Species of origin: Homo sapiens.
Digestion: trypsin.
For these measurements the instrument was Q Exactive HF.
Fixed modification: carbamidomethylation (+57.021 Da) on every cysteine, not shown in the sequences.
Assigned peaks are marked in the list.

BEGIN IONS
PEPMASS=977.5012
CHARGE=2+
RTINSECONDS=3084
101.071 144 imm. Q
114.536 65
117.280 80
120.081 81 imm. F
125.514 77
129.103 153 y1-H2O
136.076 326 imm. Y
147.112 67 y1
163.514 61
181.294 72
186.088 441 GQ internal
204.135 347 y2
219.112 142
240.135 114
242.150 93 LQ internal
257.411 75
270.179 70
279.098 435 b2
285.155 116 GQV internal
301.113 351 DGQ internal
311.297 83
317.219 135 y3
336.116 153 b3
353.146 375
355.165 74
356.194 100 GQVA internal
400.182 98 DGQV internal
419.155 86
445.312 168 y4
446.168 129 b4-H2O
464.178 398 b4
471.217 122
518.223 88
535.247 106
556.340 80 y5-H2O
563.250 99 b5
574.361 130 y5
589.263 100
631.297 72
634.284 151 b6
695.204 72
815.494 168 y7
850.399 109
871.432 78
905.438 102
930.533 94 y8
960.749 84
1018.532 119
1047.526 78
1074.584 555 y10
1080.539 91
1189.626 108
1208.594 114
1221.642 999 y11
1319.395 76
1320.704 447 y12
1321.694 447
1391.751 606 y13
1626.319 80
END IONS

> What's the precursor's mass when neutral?
In daltons, 1952.988, from (m/z − 1.00728) × 2.

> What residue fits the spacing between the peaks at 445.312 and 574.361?
The gap amounts to 129.049; the matching residue is glutamate (E) at residue mass 129.043.

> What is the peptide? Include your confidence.
YDGQVAVFGSDLQEKLGK (confidence 0.99)